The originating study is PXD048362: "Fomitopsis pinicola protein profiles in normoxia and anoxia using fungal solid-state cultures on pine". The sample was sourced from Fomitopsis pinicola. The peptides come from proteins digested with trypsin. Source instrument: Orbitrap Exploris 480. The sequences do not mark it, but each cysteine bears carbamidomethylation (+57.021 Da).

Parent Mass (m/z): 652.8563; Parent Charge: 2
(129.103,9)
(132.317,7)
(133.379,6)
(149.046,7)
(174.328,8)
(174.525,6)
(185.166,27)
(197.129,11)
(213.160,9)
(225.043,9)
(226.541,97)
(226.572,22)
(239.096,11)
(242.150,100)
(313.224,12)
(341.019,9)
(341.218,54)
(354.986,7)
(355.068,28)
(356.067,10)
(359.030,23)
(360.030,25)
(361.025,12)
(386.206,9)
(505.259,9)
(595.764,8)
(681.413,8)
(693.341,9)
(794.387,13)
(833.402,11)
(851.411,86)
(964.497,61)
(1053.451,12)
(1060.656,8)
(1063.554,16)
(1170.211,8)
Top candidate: GAIVIGTTSTQEK (prob. 0.99)
Elemental formula: C55H97N15O21
Monoisotopic mass: 1303.6983 Da
Precursor error: -0.2 ppm
Matched intensity: 55%
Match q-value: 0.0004
Neutral mass: 1303.698 Da
Order not shown by the fragments: G1-I3, T8-S9, T10-K13
Marked peaks:
b3: 242.150
y8: 851.411
y9: 964.497
b4: 341.218
internal IV-CO: 185.166
y10: 1063.554
y7: 794.387
a4: 313.224
y8-H2O: 833.402
y1-H2O: 129.103
y4: 505.259
y6: 693.341
y3-H2O: 386.206
internal IV: 213.160